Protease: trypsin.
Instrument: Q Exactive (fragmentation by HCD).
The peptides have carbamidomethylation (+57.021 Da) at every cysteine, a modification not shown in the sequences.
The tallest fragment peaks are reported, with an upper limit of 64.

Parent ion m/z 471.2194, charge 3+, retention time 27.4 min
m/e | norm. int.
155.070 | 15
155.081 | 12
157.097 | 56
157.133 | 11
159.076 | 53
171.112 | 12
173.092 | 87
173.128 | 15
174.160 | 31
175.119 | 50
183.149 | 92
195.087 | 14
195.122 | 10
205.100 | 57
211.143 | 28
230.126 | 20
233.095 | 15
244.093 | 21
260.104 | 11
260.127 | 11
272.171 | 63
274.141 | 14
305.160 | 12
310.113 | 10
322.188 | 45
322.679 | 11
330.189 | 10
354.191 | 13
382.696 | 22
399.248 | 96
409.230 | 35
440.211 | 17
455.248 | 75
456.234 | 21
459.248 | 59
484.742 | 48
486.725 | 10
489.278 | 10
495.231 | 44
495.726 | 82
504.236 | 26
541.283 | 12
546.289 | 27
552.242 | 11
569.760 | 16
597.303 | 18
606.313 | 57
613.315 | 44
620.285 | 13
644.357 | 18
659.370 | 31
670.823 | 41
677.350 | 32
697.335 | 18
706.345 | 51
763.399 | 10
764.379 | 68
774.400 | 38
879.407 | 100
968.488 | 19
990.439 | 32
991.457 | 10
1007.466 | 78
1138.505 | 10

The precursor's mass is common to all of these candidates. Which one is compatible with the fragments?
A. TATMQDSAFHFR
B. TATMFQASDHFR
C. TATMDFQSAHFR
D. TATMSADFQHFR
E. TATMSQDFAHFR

A (TATMQDSAFHFR). Matched ions (b and y): 17 for A, 12 for B, 11 for C, 11 for D and 12 for E.

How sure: 0.99
Peak annotations: y1 = 175.119; y2 = 322.188; y3 = 459.248; y3²⁺ = 230.126; y4 = 606.313; y5 = 677.350; y6 = 764.379; y6²⁺ = 382.696; y7 = 879.407; y7²⁺ = 440.211; y8 = 1007.466; y8²⁺ = 504.236; y9 = 1138.505; y9²⁺ = 569.760; y10²⁺ = 620.285; b2 = 173.092; b3 = 274.141; y2-NH3 = 305.160; y8-NH3 = 990.439; y8-H2O²⁺ = 495.231; y8-NH3²⁺ = 495.726; b2-H2O = 155.081; int SA = 159.076; int TM-CO = 205.100; int TM = 233.095; int QD = 244.093; int MQ = 260.104